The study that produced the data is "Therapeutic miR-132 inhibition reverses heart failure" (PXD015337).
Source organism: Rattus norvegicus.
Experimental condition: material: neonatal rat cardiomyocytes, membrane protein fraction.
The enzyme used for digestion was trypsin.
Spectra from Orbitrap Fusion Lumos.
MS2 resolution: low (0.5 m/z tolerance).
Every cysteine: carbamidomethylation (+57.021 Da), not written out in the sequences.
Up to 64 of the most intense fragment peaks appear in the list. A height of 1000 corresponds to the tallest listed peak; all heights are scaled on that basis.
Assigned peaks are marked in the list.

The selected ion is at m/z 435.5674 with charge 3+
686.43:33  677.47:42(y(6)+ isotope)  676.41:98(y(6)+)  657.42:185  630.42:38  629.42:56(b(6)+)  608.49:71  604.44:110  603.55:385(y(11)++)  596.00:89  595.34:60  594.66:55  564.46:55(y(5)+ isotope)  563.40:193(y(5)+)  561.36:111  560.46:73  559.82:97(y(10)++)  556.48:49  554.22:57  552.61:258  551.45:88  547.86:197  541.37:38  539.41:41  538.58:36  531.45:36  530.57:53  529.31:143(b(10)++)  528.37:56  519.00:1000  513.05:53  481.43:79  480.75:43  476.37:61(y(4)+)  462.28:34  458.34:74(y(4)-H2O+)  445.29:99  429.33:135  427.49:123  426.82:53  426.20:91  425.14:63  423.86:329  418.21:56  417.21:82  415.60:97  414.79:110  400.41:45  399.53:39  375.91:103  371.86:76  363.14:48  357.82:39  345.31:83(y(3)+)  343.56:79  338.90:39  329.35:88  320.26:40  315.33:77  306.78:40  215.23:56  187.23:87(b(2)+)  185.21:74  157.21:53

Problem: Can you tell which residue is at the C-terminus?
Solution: K, that is, lysine.

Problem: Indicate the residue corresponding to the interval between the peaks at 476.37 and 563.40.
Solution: gap=87.03; residue=serine (S); residue mass=87.03

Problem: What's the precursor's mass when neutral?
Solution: With 1.00728 as the proton mass, (m/z − 1.00728) × 3 = 1303.680 Da.

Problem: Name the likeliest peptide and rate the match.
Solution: VSKDAQLSMPTK, confident, 99%

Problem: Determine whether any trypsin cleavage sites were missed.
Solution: The enzyme failed to cut after K3, giving a count of 1.

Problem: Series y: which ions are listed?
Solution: y3, y4, y5, y6, y10 and y11.